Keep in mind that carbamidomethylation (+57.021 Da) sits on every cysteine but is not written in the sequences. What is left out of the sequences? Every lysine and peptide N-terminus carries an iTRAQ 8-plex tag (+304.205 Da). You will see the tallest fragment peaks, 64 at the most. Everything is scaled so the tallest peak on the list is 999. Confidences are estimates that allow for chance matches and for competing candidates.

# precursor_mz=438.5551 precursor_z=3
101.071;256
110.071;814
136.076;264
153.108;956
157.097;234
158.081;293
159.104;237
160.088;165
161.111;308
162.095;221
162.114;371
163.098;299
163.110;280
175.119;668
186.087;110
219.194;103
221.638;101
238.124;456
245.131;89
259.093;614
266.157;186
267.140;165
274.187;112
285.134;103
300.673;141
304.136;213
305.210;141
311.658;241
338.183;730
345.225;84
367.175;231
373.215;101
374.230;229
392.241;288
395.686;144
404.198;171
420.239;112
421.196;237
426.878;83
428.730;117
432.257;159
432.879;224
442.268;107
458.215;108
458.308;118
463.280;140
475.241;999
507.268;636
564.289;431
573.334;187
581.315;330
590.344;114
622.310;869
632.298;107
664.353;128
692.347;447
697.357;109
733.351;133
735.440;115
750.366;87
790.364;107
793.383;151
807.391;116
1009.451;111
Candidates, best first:
1. SDGQFHYR (prob. 0.99)
Modifications: only the fixed ones; Calculated monoisotopic mass: 1312.6467 Da; Bonds covered: 7 of 7; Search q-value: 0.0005; Neutral mass: 1312.643 Da
Matched peaks:
475.241 y3
622.310 y4
110.071 imm H
338.183 y2
175.119 y1
507.268 b2
238.124 y3^2
692.347 b4
564.289 b3
392.241 b1
136.076 imm Y
101.071 imm Q
311.658 y4^2
367.175 y5-NH3^2
432.879 p-NH3^3
404.198 y6^2
395.686 y6-NH3^2
305.210 cleaved tag
664.353 a4
807.391 y6
186.087 GQ internal
458.215 y3-NH3
790.364 y6-NH3
285.134 FH internal
750.366 y5

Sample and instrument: Sample origin: Phaeodactylum tricornutum. The sample: material: cells. Cleaved with trypsin. Acquisition instrument: LTQ Orbitrap Velos.